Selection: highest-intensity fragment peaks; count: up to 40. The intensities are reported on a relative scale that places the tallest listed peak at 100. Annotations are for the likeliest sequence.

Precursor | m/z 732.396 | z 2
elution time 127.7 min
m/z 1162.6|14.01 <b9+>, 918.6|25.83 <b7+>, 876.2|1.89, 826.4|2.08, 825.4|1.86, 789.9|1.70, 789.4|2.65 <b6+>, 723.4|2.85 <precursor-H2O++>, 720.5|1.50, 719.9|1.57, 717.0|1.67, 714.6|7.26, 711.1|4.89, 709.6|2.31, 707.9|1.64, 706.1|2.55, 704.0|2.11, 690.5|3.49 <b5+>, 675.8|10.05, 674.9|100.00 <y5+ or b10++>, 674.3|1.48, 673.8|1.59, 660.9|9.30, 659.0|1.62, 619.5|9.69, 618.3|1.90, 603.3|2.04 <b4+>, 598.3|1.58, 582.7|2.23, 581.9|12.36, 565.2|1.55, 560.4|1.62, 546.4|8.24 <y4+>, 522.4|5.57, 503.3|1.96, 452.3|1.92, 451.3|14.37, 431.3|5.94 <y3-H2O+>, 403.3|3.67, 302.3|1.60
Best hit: (tmtpro)-AAGVSVEPFWP, 99%
Mods: a TMTpro tag on the N-terminus
Chemical formula: C64[13C]7H103N13[15N]2O18
Matched intensity: 59%
Cleavages seen: 5 of 10
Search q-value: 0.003
Protein: Large ribosomal subunit protein P1 (Rplp1, P47955)
Taxon: Mus musculus
Observed mass: 1462.777 Da
Specificity: one end was not made by the enzyme
Residues whose order the peaks leave open: A1-V4, P8-F9, W10-P11

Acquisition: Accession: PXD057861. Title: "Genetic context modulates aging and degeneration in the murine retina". Organism of origin: Mus musculus. Proteomics part of a multi-omics study of retinal aging across nine genetically diverse mouse strains (C57BL/6J, 129S1/SvImJ, NZO/HlLtJ, WSB/EiJ, CAST/EiJ, PWK/PhJ, NOD/ShiLtJ, A/J, BALB/cJ) at 4, 12 and 18+ months in both sexes. Retinal samples were randomized into TMTpro 16-plex multiplexes with a pooled carrier channel, so each run mixes strains and ages. Conditions of this sample: material: retina; mixed conditions: nine mouse strains at 4, 12 and 18 months, both sexes, plus pooled carrier channel. Protease: trypsin. Fragmentation by CID; spectra measured on Orbitrap Eclipse. Expect fragment mass errors of up to 0.5 m/z.